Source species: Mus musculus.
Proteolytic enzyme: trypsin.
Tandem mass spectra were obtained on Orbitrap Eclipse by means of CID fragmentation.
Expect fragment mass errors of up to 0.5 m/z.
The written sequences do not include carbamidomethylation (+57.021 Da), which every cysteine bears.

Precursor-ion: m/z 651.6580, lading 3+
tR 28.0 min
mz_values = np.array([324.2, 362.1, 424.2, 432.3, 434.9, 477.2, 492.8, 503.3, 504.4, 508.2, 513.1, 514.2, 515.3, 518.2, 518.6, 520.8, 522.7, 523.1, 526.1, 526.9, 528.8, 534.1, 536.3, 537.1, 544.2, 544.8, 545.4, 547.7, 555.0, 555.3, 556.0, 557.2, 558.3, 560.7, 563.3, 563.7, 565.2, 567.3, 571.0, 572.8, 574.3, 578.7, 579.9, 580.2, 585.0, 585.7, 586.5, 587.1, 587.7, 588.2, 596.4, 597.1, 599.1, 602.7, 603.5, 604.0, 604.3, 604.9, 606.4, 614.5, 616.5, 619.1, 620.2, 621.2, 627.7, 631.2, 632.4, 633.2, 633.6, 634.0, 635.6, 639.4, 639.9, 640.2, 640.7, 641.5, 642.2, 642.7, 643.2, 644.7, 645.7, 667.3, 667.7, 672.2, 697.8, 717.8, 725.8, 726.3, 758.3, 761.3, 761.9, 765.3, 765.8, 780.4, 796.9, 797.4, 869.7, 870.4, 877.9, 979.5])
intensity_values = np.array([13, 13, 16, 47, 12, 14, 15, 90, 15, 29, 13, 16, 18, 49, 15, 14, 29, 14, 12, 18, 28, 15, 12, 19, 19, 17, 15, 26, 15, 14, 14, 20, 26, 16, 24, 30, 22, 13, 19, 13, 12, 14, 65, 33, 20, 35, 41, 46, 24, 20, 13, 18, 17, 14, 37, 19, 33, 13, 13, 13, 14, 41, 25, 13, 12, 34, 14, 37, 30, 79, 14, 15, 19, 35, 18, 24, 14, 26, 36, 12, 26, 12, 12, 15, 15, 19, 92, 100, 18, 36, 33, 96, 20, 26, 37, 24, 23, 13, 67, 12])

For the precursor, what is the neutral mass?
1951.952 Da, the result of (m/z minus 1.00728) times 3.

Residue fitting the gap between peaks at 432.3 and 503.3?
Here the gap is 71.0, a match for alanine (A) with its residue mass of 71.0.

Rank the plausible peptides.
1. VVPQPVCSNGGQNLAAGER 0.99

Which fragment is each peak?
424.2 → b4
432.3 → y4
503.3 → y5
504.4 → y5 isotope
587.1 → y12²⁺
667.3 → y13²⁺
726.3 → b14²⁺
761.3 → b15²⁺
765.3 → y15²⁺
780.4 → b7
796.9 → b16²⁺
877.9 → y17²⁺

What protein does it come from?
Cyclic nucleotide-gated channel beta-1 (Cngb1, E1AZ71), residues 145 to 163.

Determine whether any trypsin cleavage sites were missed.
It has none.

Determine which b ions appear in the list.
b4, b7, b14, b15 and b16.